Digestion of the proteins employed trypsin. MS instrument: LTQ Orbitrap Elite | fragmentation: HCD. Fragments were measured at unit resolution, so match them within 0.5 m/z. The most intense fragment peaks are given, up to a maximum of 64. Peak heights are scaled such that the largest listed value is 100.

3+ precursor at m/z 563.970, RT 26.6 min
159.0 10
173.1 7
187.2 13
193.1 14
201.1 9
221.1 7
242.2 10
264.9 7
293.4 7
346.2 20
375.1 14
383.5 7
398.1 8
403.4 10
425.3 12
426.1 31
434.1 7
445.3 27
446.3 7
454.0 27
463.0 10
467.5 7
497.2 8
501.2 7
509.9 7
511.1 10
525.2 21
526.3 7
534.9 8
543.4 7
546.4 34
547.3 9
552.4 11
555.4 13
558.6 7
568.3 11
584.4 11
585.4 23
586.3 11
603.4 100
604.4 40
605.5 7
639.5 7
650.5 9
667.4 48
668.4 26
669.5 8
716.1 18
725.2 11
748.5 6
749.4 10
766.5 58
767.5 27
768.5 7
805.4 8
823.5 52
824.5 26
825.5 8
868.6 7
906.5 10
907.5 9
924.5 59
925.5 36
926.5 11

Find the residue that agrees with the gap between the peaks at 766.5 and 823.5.
The distance between the peaks is 57.0, which fits the residue mass of glycine (G), 57.0.

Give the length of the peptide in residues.
It contains 17 residues.

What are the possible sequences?
KLPGDGVVTGYGTVNGR, probability 99%

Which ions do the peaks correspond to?
603.4: y6 | 924.5: y9 or b10 | 766.5: y7 | 823.5: y8 | 667.4: b7 | 604.4: y6 13C | 546.4: y5 | 767.5: y7 13C | 454.0: b10-H2O^2+ or y9-H2O^2+ | 445.3: y4 | 668.4: b7 13C | 824.5: y8 13C | 585.4: y6-H2O | 346.2: y3 | 425.3: b9-H2O^2+ | 568.3: b6 | 725.2: y15^2+ | 906.5: y9-H2O or b10-H2O | 403.4: y8-H2O^2+ | 242.2: b2 | 463.0: b10^2+ or y9^2+ | 650.5: b7-NH3 | 547.3: y5 13C | 805.4: y8-H2O | 446.3: y4 13C